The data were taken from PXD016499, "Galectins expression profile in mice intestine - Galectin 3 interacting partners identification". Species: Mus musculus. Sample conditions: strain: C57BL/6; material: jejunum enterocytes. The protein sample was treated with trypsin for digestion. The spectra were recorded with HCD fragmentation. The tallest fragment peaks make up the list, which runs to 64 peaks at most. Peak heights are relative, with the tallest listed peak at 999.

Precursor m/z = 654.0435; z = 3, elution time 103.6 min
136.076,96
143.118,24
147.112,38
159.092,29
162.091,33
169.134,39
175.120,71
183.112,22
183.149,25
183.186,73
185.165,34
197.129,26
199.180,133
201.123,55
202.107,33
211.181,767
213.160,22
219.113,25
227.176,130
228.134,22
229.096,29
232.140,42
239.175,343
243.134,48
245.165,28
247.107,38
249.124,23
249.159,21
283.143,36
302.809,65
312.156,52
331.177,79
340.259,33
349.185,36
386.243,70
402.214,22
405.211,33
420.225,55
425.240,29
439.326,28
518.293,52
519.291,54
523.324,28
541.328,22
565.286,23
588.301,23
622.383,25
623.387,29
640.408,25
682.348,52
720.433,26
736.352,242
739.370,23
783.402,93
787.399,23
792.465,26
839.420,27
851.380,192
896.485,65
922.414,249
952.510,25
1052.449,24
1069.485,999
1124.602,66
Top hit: LLIVSNPVDILTYVAW(ox)K [90%]
Modifications: oxidation on W16
Mass error: +0.3 ppm
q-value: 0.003
Protein match: L-lactate dehydrogenase A chain (Ldha, P06151)
Location: 133-149
Species: Mus musculus
Observed mass: 1959.109 Da
Stretches of unproven order: S5-N6, P7-V8, D9-I10
Fragment annotation:
136.076,96 immonium Y
143.118,24 n/a
147.112,38 y1
159.092,29 immonium W
162.091,33 n/a
169.134,39 n/a
175.120,71 n/a
183.112,22 n/a
183.149,25 n/a
183.186,73 n/a
185.165,34 n/a
197.129,26 n/a
199.180,133 a2
201.123,55 n/a
202.107,33 n/a
211.181,767 n/a
213.160,22 n/a
219.113,25 n/a
227.176,130 b2
228.134,22 n/a
229.096,29 n/a
232.140,42 n/a
239.175,343 n/a
243.134,48 n/a
245.165,28 n/a
247.107,38 n/a
249.124,23 n/a
249.159,21 n/a
283.143,36 n/a
302.809,65 n/a
312.156,52 n/a
331.177,79 y2-H2O
340.259,33 b3
349.185,36 y2
386.243,70 n/a
402.214,22 y3-H2O
405.211,33 n/a
420.225,55 y3
425.240,29 n/a
439.326,28 b4
518.293,52 n/a
519.291,54 y4
523.324,28 n/a
541.328,22 n/a
565.286,23 n/a
588.301,23 n/a
622.383,25 b6-H2O
623.387,29 n/a
640.408,25 b6
682.348,52 y5
720.433,26 b7-NH3
736.352,242 n/a
739.370,23 n/a
783.402,93 y6
787.399,23 n/a
792.465,26 n/a
839.420,27 n/a
851.380,192 n/a
896.485,65 y7
922.414,249 n/a
952.510,25 n/a
1052.449,24 n/a
1069.485,999 n/a
1124.602,66 y9